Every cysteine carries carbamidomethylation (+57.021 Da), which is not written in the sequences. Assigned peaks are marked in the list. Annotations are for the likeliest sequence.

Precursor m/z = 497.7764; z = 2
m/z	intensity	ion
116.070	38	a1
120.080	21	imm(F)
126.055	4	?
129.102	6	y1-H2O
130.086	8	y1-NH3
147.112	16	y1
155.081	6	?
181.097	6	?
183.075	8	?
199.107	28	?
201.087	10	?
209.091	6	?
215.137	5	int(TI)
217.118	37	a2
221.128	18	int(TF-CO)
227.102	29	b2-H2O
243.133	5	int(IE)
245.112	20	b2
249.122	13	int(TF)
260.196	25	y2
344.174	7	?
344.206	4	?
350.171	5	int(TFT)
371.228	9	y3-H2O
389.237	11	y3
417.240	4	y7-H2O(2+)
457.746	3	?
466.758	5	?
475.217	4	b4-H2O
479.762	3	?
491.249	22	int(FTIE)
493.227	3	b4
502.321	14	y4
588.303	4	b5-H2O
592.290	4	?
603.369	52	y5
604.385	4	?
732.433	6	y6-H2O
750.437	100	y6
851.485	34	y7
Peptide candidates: {"[Acetyl]-TTFTIEIK": 0.99}
Modifications: acetylation on the N-terminus
Theoretical neutral mass: 993.5383 Da
Precursor mass error: -0.0 ppm
Cleavages seen: 7 of 7
Organism: Homo sapiens
Measured neutral mass: 993.538 Da
Residues whose order the peaks leave open: none

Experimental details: Organism of origin: Homo sapiens. The peptides come from proteins digested with trypsin. Acquired with HCD fragmentation.